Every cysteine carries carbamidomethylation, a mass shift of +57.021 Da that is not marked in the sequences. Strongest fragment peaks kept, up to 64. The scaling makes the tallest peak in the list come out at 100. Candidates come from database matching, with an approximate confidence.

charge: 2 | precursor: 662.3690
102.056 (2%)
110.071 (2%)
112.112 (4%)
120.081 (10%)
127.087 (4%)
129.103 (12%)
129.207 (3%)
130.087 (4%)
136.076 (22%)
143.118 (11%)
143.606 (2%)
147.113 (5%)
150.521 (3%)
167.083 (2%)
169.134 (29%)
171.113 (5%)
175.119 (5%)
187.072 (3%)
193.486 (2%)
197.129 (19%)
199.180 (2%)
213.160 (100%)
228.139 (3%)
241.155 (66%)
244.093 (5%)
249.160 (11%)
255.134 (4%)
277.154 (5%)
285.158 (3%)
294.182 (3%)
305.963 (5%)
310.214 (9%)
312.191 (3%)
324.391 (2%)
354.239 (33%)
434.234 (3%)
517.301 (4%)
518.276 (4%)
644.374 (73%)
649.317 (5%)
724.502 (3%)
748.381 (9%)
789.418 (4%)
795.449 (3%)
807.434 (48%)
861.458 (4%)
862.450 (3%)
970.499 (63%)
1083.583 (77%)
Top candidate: [Delta:H(2)C(2)]-TILYYPLTTGR, favoured
Precursor neutral mass: 1322.723 Da
Peak annotations:
* 175.12 = y1
* 434.23 = y4
* 644.37 = y6
* 807.43 = y7
* 970.50 = y8
* 1083.58 = y9
* 241.16 = b2
* 354.24 = b3
* 517.30 = b4
* 789.42 = y7-18
* 213.16 = a2
* 249.16 = int LY-28
* 277.15 = int LY
* 294.18 = int PLT-18
* 312.19 = int PLT
* 136.08 = Imm-Y

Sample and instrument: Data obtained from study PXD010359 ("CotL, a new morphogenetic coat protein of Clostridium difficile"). The sample is from Clostridioides difficile 630. Sample conditions: strain: 630; material: spores; extract: total spore proteins, urea 8 M. Digested with trypsin. Instrument: Q Exactive HF (fragmentation by HCD).